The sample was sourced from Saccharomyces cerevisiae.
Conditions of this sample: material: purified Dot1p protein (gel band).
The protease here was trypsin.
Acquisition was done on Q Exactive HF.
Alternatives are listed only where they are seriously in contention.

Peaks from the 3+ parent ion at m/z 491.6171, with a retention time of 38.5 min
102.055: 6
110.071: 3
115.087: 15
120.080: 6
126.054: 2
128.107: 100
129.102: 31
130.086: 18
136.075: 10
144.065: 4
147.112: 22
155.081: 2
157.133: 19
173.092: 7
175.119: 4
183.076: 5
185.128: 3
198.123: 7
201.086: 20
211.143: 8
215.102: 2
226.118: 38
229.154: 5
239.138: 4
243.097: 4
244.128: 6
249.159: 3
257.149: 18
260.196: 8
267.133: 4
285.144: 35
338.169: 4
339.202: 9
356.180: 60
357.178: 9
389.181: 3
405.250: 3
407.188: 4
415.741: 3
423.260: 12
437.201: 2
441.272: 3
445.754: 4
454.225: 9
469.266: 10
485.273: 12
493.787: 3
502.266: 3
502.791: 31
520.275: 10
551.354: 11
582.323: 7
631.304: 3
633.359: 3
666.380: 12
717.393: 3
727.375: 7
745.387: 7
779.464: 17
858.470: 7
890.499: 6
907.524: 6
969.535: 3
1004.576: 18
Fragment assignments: y1 +K (147.112); y2 +L (260.196); y3 +Y (423.260); y4 +K (551.354); y5 +D (666.380); y6 +I (779.464); y7 +Q (907.524); y8 +P (1004.576); y8^2 (502.791); b2 +[Acetyl]-IE (285.144); b3 +A (356.180); b4 +I (469.266); y1-H2O (129.102); y1-NH3 (130.086); y3-H2O (405.250); y7-NH3 (890.499); y7-NH3^2 (445.754); y8-H2O^2 (493.787); b2-H2O (267.133); b3-H2O (338.169); a1 (128.107); a2 (257.149); a4 (441.272); int(AI-CO) (157.133); int(EA-CO) (173.092); int(EA-H2O) (183.076); int(AI) (185.128); int(PQ-CO) (198.123); int(EA) (201.086); int(IP) (211.143); int(PQ) (226.118); int(DK) (244.128); int(IPQ) (339.202); int(QID) (357.178); int(DKY) (407.188); int(PQID) (454.225); int(QIDK) (485.273); int(IDKY) (520.275); int(PQIDK) (582.323); int(PQIDKY) (745.387); imm E (102.055); imm Y (136.075)
Proposed peptide: [Acetyl]-IEAIPQIDKYLK, fairly confident
Calculated mass: 1471.8286 Da | Mass error: +0.6 ppm | Explained intensity: 87% | Protein match: Glutathione S-transferase class-mu 26 kDa isozyme (P08515) | Protein positions: 183-194 | Organism: Schistosoma japonicum | Observed mass: 1471.829 Da